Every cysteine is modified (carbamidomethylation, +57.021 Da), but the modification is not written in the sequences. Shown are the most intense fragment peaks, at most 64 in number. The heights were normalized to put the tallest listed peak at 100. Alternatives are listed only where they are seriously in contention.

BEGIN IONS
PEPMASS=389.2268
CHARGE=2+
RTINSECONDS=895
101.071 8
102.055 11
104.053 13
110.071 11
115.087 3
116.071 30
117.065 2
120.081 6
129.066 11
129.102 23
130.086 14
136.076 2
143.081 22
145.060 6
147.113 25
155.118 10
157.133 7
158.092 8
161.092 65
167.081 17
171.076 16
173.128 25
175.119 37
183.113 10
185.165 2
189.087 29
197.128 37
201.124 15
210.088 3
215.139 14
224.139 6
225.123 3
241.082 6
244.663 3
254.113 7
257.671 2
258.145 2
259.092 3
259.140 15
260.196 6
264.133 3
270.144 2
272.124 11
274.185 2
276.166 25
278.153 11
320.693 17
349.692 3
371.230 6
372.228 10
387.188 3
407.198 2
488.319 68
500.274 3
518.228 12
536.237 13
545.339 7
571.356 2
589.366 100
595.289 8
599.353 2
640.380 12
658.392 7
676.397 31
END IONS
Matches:
- TSTVLTR - 95%
Elemental formula: C32H60N10O12
Calculated monoisotopic mass: 776.4392 Da
Precursor error: -0.2 ppm
Bond coverage: 5 of 6
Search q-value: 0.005
Protein: PDZ and LIM domain protein 7 (PDLIM7, Q9NR12)
Protein positions: 239-245
Order not shown by the fragments: V4-L5
Assigned peaks:
m/z 589.366: y5
m/z 488.319: y4
m/z 161.092: a2
m/z 197.128: int LT-H2O
m/z 175.119: y1
m/z 676.397: y6
m/z 189.087: b2
m/z 276.166: y2
m/z 173.128: int TV-CO
m/z 171.076: b2-H2O
m/z 201.124: int TV
m/z 259.140: y2-NH3
m/z 215.139: int LT
m/z 272.124: b3-H2O
m/z 183.113: int TV-H2O
m/z 158.092: y1-NH3
m/z 658.392: y6-H2O
m/z 244.663: y4++
m/z 571.356: y5-H2O

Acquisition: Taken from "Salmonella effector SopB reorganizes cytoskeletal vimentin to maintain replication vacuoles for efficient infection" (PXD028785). Species sampled: Homo sapiens. The sample: material: cell lysate; extract: anti-vimentin immunoprecipitation. The sample was digested using trypsin. These are HCD spectra acquired on Q Exactive HF.